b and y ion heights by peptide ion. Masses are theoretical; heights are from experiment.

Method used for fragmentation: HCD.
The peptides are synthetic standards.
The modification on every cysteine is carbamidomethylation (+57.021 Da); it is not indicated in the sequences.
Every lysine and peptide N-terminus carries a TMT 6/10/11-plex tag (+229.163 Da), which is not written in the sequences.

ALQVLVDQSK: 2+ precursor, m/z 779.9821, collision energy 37
542.3500; 999 = b3,
301.2073; 909 = b1,
414.2914; 639 = b2,
591.3663; 599 = y3,
641.4184; 559 = b4,
754.5024; 390 = b5,
376.2757; 330 = y1,
706.3933; 320 = y4,
463.3078; 310 = y2,
918.5458; 260 = y6,
805.4617; 230 = y5,
968.5978; 220 = b7,
853.5709; 150 = b6,
1017.6142; 140 = y7,
1145.6727; 70 = y8,
1258.7568; 70 = y9,
1096.6564; 40 = b8,
1183.6884; 20 = b9

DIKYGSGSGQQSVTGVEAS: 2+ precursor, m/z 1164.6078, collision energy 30
1012.0466; 999 = b16++,
1076.5680; 969 = b17++,
962.5125; 869 = b15++,
883.4779; 719 = b13++,
934.0017; 649 = b14++,
833.9437; 599 = b12++,
1112.0865; 569 = b18++,
790.4277; 320 = b11++,
345.1971; 170 = b1,
726.3984; 130 = b10++,
815.5391; 110 = b3,
563.2672; 100 = y6,
978.6024; 100 = b4,
1451.7894; 80 = b10,
1765.9485; 70 = b13,
1579.8480; 60 = b11,
1122.6559; 50 = b6,
1266.7095; 50 = b8,
1666.8801; 50 = b12,
458.2812; 40 = b2,
306.1296; 30 = y3,
662.3356; 30 = y7,
1035.6239; 30 = b5,
1179.6774; 30 = b7,
1323.7308; 30 = b9,
405.1980; 20 = y4,
1866.9962; 20 = b14

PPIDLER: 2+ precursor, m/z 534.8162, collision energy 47
175.1190; 999 = y1,
417.2456; 679 = y3,
652.3867; 599 = b4,
742.4094; 130 = y6,
327.2230; 100 = b1,
304.1616; 80 = y2,
537.3598; 80 = b3,
532.2725; 60 = y4,
424.2757; 20 = b2,
645.3566; 20 = y5,
765.4708; 20 = b5

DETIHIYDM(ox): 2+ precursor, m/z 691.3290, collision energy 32
413.2188; 999 = b5++,
688.3715; 969 = b4,
825.4304; 420 = b5,
469.7609; 230 = b6++,
608.8060; 230 = b8++,
575.2874; 220 = b3,
281.0802; 130 = y2,
166.0532; 120 = y1,
444.1435; 100 = y3,
938.5145; 90 = b6,
551.2925; 70 = b7++,
474.2397; 50 = b2,
345.1971; 30 = b1,
694.2865; 30 = y5,
557.2276; 10 = y4,
1101.5778; 10 = b7

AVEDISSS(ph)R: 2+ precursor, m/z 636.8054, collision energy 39
644.3453; 999 = b4,
301.2073; 210 = b1,
757.4293; 170 = b5,
175.1190; 160 = y1,
844.4614; 160 = b6,
400.2757; 140 = b2,
529.3184; 130 = b3

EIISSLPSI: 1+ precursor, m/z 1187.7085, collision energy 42
359.2128; 999 = b1,
472.2969; 559 = b2,
585.3809; 270 = b3,
672.4130; 230 = b4,
759.4450; 60 = b5,
316.1867; 30 = y3,
219.1339; 20 = y2

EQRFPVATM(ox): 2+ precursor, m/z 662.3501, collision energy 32
579.8271; 999 = b8++,
529.3032; 794 = b7++,
493.7847; 615 = b6++,
166.0532; 589 = y1,
359.2128; 461 = b1,
1057.5992; 423 = b7,
267.1009; 359 = y2,
643.3725; 256 = b3,
986.5621; 243 = b6,
395.7241; 166 = b4++,
338.1380; 154 = y3,
790.4409; 154 = b4,
534.2592; 128 = y5,
444.2505; 115 = b5++,
965.4873; 102 = y8,
1158.6469; 102 = b8,
487.2714; 77 = b2

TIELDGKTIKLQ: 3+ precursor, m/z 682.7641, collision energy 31
623.4184; 999 = y7++,
801.4556; 380 = b5,
858.5372; 90 = y11++,
737.4739; 80 = y9++,
331.2179; 70 = b1,
573.3445; 60 = b3,
680.9318; 60 = y8++,
801.9952; 60 = y10++,
608.3711; 50 = b7++,
715.4370; 50 = b9++,
444.3019; 40 = b2,
617.4184; 40 = y3,
658.8950; 30 = b8++,
686.4286; 30 = b4,
730.5024; 30 = y4,
831.5501; 30 = y5,
147.0764; 20 = y1,
594.9077; 20 = y6++

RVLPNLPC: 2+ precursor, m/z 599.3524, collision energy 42
276.1013; 999 = y2,
405.2634; 559 = b5++,
809.5195; 539 = b5,
179.0485; 500 = y1,
386.2713; 110 = b1,
348.2419; 90 = b4++,
598.4238; 70 = b3,
461.8054; 50 = b6++,
485.3397; 40 = b2,
922.6036; 40 = b6,
389.1853; 20 = y3,
510.3318; 10 = b7++

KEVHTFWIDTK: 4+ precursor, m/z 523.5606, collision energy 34
592.3503; 999 = y3,
600.8607; 689 = b6++,
477.3234; 589 = y2,
527.3265; 490 = b5++,
476.8026; 380 = b4++,
462.9360; 240 = b7+++,
705.4344; 240 = y4,
351.8867; 230 = b5+++,
376.2757; 220 = y1,
693.9003; 150 = b7++,
400.9095; 120 = b6+++,
318.2042; 100 = b4+++,
500.6307; 100 = b8+++,
408.2732; 90 = b3++,
891.5137; 80 = y5,
358.7390; 70 = b2++,
538.9730; 70 = b9+++,
239.1653; 20 = y2++,
446.2605; 10 = y5++,
716.4707; 10 = b2,
807.9559; 10 = b9++,
815.5391; 10 = b3

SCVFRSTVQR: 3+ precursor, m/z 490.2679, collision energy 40
175.1190; 999 = y1,
477.2329; 799 = b2,
590.3256; 579 = y5,
576.3013; 500 = b3,
534.2789; 290 = b7++,
647.8424; 220 = b9++,
503.2936; 170 = y4,
402.2459; 160 = y3,
440.2390; 150 = b5++,
583.8131; 140 = b8++,
723.3697; 140 = b4,
303.1775; 130 = y2,
317.2022; 120 = b1,
496.7854; 80 = y8++,
576.8008; 70 = y9++,
447.2512; 60 = y7++,
483.7551; 60 = b6++,
1067.5505; 40 = b7,
373.7170; 20 = y6++,
966.5029; 20 = b6